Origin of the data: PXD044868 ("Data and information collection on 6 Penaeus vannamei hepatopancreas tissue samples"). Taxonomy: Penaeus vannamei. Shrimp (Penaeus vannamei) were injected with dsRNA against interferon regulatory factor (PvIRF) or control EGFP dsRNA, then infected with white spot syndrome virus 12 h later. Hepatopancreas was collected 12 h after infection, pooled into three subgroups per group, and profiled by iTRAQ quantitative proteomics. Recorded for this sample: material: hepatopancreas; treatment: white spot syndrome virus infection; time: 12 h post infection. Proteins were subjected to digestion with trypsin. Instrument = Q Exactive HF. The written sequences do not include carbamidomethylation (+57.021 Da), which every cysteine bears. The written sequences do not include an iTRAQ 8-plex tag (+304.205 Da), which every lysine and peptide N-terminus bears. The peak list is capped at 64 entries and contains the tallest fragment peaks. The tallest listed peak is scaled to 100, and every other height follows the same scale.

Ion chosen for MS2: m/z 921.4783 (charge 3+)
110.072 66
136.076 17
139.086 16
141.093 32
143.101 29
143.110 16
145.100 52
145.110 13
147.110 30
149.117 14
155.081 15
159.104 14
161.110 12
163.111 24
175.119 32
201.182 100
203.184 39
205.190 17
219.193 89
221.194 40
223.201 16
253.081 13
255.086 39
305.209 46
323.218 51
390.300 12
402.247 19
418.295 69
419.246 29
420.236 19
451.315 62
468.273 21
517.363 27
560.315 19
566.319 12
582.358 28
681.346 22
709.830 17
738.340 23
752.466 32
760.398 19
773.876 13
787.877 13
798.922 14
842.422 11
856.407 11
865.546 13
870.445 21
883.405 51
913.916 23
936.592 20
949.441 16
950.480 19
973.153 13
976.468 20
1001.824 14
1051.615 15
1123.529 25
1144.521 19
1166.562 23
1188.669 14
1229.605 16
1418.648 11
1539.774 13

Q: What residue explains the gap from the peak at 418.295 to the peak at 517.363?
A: The difference is 99.068, which corresponds to valine (V), residue mass 99.068.

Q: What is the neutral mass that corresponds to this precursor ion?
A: First m/z − 1.00728, then × 3: 2761.413 Da.

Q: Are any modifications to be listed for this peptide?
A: None to report.

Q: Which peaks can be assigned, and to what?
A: 110.07 is imm H, 390.30 is a(1), 418.30 is b(1), 451.32 is y(1), 517.36 is b(2), 582.36 is y(2), 709.83 is b(10)++, 738.34 is b(11)++, 752.47 is y(4), 787.88 is b(12)++, 798.92 is y(12)++, 856.41 is b(13)++, 865.55 is y(5), 913.92 is b(14)++, 936.59 is y(6), 949.44 is b(15)++, 950.48 is b(6), 1051.62 is y(7), 1123.53 is y(18)++, 1166.56 is b(8), 1188.67 is y(8), 1418.65 is b(10)

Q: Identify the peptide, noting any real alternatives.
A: LVGCTDTDHDGVHDALGIMK
Conf.: near certain
Alternatives: none in contention

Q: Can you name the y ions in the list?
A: y1, y2, y4, y5, y6, y7, y8, y12 and y18.

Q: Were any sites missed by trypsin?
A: Missed cleavages: none.

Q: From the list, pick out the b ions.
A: b1, b2, b6, b8, b10, b11, b12, b13, b14 and b15.

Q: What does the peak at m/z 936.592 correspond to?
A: That peak, m/z 936.592, is y(6): the last 6 residues (ALGIMK), charge 1+.